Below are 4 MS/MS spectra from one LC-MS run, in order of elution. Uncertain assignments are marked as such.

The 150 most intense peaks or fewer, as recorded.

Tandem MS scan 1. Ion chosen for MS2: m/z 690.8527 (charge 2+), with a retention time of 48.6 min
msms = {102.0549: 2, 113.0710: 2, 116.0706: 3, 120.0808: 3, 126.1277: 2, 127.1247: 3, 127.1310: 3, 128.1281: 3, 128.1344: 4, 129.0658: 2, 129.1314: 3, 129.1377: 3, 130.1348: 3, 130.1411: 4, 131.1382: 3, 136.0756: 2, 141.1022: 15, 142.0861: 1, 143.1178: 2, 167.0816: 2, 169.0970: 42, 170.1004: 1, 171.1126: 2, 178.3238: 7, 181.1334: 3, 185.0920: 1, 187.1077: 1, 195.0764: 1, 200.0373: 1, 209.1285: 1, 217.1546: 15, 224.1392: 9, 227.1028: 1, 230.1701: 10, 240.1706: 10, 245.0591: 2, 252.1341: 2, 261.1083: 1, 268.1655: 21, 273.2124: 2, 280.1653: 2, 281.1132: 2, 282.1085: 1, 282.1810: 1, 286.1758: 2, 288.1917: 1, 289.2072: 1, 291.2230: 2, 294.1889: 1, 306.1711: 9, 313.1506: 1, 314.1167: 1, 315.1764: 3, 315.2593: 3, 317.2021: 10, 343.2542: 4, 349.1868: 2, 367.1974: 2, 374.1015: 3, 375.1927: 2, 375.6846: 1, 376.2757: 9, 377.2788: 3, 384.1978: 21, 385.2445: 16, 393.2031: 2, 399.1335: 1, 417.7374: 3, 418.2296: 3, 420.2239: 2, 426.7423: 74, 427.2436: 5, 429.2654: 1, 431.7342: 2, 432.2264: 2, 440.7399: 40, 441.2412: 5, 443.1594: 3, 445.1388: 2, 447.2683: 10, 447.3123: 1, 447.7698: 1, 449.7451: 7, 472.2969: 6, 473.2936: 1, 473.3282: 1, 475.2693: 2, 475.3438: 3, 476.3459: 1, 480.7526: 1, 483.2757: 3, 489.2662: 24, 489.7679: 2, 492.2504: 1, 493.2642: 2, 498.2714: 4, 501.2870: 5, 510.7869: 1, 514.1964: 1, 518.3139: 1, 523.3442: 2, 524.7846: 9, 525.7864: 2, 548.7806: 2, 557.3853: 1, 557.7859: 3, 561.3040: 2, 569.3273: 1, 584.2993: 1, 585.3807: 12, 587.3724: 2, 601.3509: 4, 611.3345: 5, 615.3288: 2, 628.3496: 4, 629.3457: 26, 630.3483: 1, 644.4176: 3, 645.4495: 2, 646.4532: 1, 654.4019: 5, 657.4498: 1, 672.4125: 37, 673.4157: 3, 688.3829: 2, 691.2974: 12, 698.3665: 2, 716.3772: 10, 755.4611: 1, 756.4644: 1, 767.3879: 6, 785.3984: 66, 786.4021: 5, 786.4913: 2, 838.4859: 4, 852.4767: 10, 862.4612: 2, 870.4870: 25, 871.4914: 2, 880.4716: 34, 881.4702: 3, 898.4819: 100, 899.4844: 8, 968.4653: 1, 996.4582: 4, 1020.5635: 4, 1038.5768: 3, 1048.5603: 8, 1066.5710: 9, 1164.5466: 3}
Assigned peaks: 217.1546 (y2 +VV) | 288.1917 (y3 +A) | 385.2445 (y4 +P) | 317.2021 (b1 +(+229.16)-S) | 501.2870 (b3 +PS) | 629.3457 (b4 +Q) | 716.3772 (b5 +S) | 996.4582 (b7 +S(+79.97)L) | 1164.5466 (b9 +PA) | 483.2757 (b3-18) | 611.3345 (b4-18) | 698.3665 (b5-18) | 785.3984 (b6-98) | 898.4819 (b7-98) | 1066.5710 (b9-98) | 289.2072 (a1) | 473.2936 (a3) | 601.3509 (a4) | 688.3829 (a5) | 968.4653 (a7) | 268.1655 (int. PAV) | 282.1810 (int. LPA) | 313.1506 (int. PSQ) | 230.1701 (tag ion) | 126.1277 (reporter ion) | 127.1247 (reporter ion) | 127.1310 (reporter ion) | 128.1281 (reporter ion) | 128.1344 (reporter ion) | 129.1314 (reporter ion) | 129.1377 (reporter ion) | 130.1348 (reporter ion) | 130.1411 (reporter ion) | 131.1382 (reporter ion) | 630.3483 (b4 13C) | 786.4021 (b6-98 13C) | 899.4844 (b7-98 13C)
Peptide call: (+229.16)-SPSQSS(+79.97)LPAVV
Chance of being right: 98%
Calculated monoisotopic mass: 1379.6901 Da
Measured neutral mass: 1379.691 Da
Residues the ladder does not order: P2-S3, S6-L7

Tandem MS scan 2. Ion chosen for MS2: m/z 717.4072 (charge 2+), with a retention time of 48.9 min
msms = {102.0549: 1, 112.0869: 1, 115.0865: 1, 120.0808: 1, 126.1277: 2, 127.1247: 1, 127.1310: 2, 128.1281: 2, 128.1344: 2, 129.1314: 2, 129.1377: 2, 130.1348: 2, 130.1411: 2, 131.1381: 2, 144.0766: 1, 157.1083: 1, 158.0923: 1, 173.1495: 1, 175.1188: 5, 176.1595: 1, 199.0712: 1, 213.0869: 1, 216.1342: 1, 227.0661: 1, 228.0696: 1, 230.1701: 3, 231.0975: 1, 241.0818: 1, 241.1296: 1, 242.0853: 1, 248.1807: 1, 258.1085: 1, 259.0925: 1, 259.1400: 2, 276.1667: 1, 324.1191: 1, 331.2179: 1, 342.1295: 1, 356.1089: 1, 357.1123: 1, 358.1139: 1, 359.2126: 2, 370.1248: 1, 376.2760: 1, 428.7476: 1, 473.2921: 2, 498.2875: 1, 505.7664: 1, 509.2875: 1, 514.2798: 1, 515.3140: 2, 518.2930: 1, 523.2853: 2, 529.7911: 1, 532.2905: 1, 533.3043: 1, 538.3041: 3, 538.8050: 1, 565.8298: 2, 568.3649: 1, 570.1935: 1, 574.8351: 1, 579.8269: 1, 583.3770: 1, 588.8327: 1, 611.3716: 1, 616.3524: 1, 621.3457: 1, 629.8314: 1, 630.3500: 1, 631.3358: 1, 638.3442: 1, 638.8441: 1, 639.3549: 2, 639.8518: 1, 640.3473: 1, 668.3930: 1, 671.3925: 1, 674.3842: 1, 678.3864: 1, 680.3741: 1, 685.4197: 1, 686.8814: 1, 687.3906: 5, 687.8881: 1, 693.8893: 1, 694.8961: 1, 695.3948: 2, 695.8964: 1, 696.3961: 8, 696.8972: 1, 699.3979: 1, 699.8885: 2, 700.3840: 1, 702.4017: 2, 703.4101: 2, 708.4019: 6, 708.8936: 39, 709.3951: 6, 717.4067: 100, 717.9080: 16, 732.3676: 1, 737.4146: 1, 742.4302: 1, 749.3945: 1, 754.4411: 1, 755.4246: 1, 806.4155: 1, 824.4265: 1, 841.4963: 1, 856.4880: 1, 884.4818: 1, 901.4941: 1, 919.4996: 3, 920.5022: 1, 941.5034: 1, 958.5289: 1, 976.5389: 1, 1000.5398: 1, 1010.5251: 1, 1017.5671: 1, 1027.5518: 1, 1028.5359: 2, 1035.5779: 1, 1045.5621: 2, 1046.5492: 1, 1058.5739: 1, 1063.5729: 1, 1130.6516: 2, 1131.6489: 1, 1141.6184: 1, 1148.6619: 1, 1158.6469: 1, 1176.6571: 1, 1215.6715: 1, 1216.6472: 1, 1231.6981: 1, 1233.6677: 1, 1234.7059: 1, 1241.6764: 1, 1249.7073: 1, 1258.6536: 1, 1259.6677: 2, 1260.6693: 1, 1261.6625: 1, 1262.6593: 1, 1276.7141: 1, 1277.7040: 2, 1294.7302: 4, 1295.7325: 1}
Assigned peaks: nothing assigned
Peptide call: no reliable match
Measured neutral mass: 1432.800 Da

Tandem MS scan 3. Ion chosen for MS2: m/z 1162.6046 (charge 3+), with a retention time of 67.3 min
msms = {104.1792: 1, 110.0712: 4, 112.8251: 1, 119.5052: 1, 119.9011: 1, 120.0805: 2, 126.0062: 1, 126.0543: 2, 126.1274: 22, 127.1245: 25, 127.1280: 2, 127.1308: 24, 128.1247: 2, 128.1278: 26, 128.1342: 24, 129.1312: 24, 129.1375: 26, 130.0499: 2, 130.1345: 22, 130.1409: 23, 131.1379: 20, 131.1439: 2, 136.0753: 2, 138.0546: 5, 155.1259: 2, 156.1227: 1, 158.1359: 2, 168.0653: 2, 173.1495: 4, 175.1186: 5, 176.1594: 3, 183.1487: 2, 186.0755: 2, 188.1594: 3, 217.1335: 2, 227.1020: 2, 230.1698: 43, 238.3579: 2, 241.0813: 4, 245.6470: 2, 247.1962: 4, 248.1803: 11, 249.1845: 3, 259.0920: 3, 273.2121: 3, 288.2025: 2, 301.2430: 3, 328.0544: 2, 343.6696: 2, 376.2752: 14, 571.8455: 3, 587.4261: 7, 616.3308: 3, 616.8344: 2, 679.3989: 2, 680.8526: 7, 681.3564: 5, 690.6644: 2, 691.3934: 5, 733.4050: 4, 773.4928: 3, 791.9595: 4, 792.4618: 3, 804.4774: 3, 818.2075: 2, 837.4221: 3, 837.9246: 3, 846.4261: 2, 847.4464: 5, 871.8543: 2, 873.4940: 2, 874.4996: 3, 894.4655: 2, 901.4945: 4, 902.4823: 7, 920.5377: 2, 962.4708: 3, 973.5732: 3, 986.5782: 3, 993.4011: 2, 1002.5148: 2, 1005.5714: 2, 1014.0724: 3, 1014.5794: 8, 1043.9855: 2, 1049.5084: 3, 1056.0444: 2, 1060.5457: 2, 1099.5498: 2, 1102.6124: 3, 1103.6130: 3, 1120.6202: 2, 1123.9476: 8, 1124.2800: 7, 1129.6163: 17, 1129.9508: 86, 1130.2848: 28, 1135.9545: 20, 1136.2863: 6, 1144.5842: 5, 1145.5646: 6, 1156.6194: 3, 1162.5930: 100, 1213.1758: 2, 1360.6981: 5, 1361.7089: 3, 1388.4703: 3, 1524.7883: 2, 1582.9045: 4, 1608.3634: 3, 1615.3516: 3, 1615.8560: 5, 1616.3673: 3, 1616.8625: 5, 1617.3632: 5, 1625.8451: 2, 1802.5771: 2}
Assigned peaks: 376.2752 (y1 +K(+229.16)) | 691.3934 (y4 +NNS) | 804.4774 (y5 +I) | 587.4261 (b1 +(+229.16)-K(+229.16)) | 773.4928 (b3 +GE) | 973.5732 (b5 +AE) | 1102.6124 (b6 +E) | 616.3308 (b7^2 +E) | 1360.6981 (b8 +E) | 680.8526 (b8^2) | 846.4261 (b11^2 +PFS) | 873.4940 (y6-98) | 986.5782 (y7-98) | 571.8455 (y8-98^2) | 1582.9045 (y12-98) | 791.9595 (y12-98^2) | 1014.0724 (y16-98^2) | 837.4221 (b11-18^2) | 894.4655 (b12-17^2) | 1129.6163 (precursor-98^3) | 120.0805 (imm F) | 230.1698 (tag ion) | 126.1274 (reporter ion) | 127.1245 (reporter ion) | 127.1280 (reporter ion) | 127.1308 (reporter ion) | 128.1247 (reporter ion) | 128.1278 (reporter ion) | 128.1342 (reporter ion) | 129.1312 (reporter ion) | 129.1375 (reporter ion) | 130.1345 (reporter ion) | 130.1409 (reporter ion) | 131.1379 (reporter ion) | 131.1439 (reporter ion) | 616.8344 (b7^2 13C) | 681.3564 (b8^2 13C) | 792.4618 (y12-98^2 13C) | 837.9246 (b11-18^2 13C) | 874.4996 (y6-98 13C) | 1014.5794 (y16-98^2 13C) | 1103.6130 (b6 13C) | 1129.9508 (precursor-98^3 13C) | 1130.2848 (precursor-98^3 13C2) | 1361.7089 (b8 13C)
Peptide call: (+229.16)-K(+229.16)GEAEEEEPFSLPLTERLS(+79.97)INNSK(+229.16) picked at isotope +1
Chance of being right: 95%
Calculated monoisotopic mass: 3483.8107 Da
Measured neutral mass: 3484.792 Da (M+1 peak)
Residues the ladder does not order: G2-E3, A4-E5, P9-S11, L12-S19, N21-S23

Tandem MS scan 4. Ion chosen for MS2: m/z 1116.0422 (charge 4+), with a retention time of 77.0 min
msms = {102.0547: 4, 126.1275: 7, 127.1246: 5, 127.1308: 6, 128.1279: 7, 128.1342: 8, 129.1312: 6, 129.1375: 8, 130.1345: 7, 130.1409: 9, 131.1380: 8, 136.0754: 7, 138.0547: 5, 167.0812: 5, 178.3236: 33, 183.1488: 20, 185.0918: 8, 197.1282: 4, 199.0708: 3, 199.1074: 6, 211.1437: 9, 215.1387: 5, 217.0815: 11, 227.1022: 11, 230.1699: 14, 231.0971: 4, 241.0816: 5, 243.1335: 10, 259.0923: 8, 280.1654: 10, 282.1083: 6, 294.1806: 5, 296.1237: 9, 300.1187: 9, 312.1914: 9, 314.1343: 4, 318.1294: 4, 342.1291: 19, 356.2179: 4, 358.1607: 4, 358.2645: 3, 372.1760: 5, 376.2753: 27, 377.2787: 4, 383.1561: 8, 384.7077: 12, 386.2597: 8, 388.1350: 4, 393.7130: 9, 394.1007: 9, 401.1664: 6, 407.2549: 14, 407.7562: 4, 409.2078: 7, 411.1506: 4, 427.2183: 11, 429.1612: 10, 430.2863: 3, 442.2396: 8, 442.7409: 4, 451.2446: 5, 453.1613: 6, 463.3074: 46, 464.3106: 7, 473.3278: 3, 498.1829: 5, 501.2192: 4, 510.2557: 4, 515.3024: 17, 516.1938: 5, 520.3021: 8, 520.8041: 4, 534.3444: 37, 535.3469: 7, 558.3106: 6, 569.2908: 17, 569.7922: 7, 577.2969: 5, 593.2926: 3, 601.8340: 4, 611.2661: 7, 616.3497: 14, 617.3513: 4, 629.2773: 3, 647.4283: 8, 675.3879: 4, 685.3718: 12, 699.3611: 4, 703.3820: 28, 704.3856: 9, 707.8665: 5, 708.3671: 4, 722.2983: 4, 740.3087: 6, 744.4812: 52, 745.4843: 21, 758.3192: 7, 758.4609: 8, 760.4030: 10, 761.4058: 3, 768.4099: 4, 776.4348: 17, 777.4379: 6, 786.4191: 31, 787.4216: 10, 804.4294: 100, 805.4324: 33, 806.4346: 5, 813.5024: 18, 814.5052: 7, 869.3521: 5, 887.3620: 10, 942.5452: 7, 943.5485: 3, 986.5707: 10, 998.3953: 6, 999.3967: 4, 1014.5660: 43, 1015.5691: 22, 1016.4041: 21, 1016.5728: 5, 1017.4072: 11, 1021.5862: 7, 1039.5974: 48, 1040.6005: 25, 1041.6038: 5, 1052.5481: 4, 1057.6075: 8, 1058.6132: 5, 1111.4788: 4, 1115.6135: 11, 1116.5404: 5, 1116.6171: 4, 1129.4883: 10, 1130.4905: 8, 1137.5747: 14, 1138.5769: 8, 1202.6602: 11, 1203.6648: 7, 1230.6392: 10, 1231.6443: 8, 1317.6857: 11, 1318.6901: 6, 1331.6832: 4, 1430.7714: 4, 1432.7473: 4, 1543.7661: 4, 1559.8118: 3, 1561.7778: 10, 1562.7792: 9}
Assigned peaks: 376.2753 (y1 +K(+229.16)) | 463.3074 (y2 +S) | 534.3444 (y3 +A) | 647.4283 (y4 +L) | 744.4812 (y5 +P) | 1137.5747 (y8 +PES(+79.97)) | 569.2908 (y8^2) | 386.2597 (b2 +(+229.16)-GV) | 515.3024 (b3 +E) | 616.3497 (b4 +T) | 703.3820 (b5 +S) | 804.4294 (b6 +T) | 1014.5660 (b8 +PI) | 1230.6392 (b10 +TD) | 1331.6832 (b11 +T) | 1432.7473 (b12 +T) | 1561.7778 (b13 +E) | 813.5024 (y6-98) | 407.2549 (y6-98^2) | 942.5452 (y7-98) | 1039.5974 (y8-98) | 520.3021 (y8-98^2) | 1202.6602 (y9-98) | 601.8340 (y9-98^2) | 1317.6857 (y10-98) | 1430.7714 (y11-98) | 1559.8118 (y12-98) | 685.3718 (b5-18) | 786.4191 (b6-18) | 1543.7661 (b13-18) | 358.2645 (a2) | 675.3879 (a5) | 776.4348 (a6) | 986.5707 (a8) | 183.1488 (int. PI-28) | 197.1282 (int. IT-18) | 199.0708 (int. TD-18) | 199.1074 (int. TP) | 211.1437 (int. PI) | 215.1387 (int. IT) | 217.0815 (int. TD) | 227.1022 (int. EP) | 231.0971 (int. ET) | 241.0816 (int. EE-18) | 243.1335 (int. LE) | 259.0923 (int. EE) | 294.1806 (int. TPI-18) | 300.1187 (int. ETS-18) | 312.1914 (int. TPI) | 318.1294 (int. ETS) | 342.1291 (int. PED) | 356.2179 (int. EII) | 358.1607 (int. ELD) | 372.1760 (int. LEE) | 388.1350 (int. EEE) | 394.1007 (int. PES(+79.97)) | 427.2183 (int. PITD) | 429.1612 (int. PEDS) | 501.2192 (int. LEEE) | 516.1938 (int. PEDSS) | 629.2773 (int. PEDSSL) | 102.0547 (imm E) | 136.0754 (imm Y) | 230.1699 (tag ion) | 126.1275 (reporter ion) | 127.1246 (reporter ion) | 127.1308 (reporter ion) | 128.1279 (reporter ion) | 128.1342 (reporter ion) | 129.1312 (reporter ion) | 129.1375 (reporter ion) | 130.1345 (reporter ion) | 130.1409 (reporter ion) | 131.1380 (reporter ion) | 377.2787 (y1 13C) | 407.7562 (y6-98^2 13C) | 464.3106 (y2 13C) | 520.8041 (y8-98^2 13C) | 535.3469 (y3 13C) | 569.7922 (y8^2 13C) | 617.3513 (b4 13C) | 704.3856 (b5 13C) | 745.4843 (y5 13C) | 777.4379 (a6 13C) | 787.4216 (b6-18 13C) | 805.4324 (b6 13C) | 806.4346 (b6 13C2) | 814.5052 (y6-98 13C) | 943.5485 (y7-98 13C) | 1015.5691 (b8 13C) | 1016.5728 (b8 13C2) | 1040.6005 (y8-98 13C) | 1041.6038 (y8-98 13C2) | 1138.5769 (y8 13C) | 1203.6648 (y9-98 13C) | 1231.6443 (b10 13C) | 1318.6901 (y10-98 13C) | 1562.7792 (b13 13C)
Peptide call: (+229.16)-GVETSTPITDTTEPEDSSLEEEIIELDYPES(+79.97)PLASK(+229.16) picked at isotope +1
Chance of being right: 99%
Calculated monoisotopic mass: 4459.1236 Da
Measured neutral mass: 4460.140 Da (M+1 peak)
Residues the ladder does not order: G1-V2, P7-I8, T9-D10, P14-Y28, P29-S31

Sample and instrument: The biological source of the sample is Mus musculus. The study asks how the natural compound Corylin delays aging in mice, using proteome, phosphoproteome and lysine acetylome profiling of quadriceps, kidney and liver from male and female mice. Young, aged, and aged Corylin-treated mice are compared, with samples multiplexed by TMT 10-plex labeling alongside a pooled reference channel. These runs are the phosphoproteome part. Tissue proteins extracted, trypsin digested, TMT 10-plex labeled and pooled; acetyl-lysine immunoaffinity enrichment, then TiO2 phosphopeptide enrichment of flow-through; 2D nanoLC-MS/MS on Dionex UltiMate 3000 with Orbitrap Fusion Lumos, MS2 quantification. Recorded for this sample: strain: C57BL/6J; material: quadriceps muscle; extract: TiO2 phosphopeptide enrichment (acetyl-lysine flow-through); sex: male; mixed groups: young, aged, aged + Corylin, pooled reference. Digestion: trypsin. Mass spectrometer: Orbitrap Fusion Lumos.